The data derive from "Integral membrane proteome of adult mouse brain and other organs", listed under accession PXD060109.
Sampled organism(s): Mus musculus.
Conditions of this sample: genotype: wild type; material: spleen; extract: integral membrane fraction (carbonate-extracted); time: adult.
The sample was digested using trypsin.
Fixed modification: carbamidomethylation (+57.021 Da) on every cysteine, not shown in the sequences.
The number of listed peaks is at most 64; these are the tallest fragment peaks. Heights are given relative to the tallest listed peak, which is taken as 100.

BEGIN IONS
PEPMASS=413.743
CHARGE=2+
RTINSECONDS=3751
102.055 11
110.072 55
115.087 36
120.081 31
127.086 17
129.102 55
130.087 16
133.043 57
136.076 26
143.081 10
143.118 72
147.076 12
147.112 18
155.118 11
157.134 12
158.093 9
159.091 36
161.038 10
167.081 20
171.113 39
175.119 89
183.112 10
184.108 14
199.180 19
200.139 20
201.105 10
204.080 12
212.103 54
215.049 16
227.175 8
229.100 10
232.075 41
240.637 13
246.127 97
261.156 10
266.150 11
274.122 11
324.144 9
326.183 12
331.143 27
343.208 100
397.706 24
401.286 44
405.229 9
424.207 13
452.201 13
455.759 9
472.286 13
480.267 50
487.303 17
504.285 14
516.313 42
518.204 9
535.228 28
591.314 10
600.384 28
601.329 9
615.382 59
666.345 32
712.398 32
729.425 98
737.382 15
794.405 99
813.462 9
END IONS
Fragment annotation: 175.119 (y1 +R); 401.286 (y3 +LI); 516.313 (y4 +D); 615.382 (y5 +V); 729.425 (y6 +N); 212.103 (b2 +PN); 158.093 (y1-NH3); 712.398 (y6-NH3); 184.108 (a2); 405.229 (prec-NH3(2+))
Candidate sequences: {"PNVDLIR": "confident"}
PTMs: none; Molecular formula: C36H63N11O11; Backbone bonds with an ion: 5 of 6; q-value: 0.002; Protein match: Lysosome membrane protein 2 (Scarb2, O35114); Measured neutral mass: 825.471 Da; Peptide ends: one end was not made by the enzyme; Order not fixed by the main ion series: none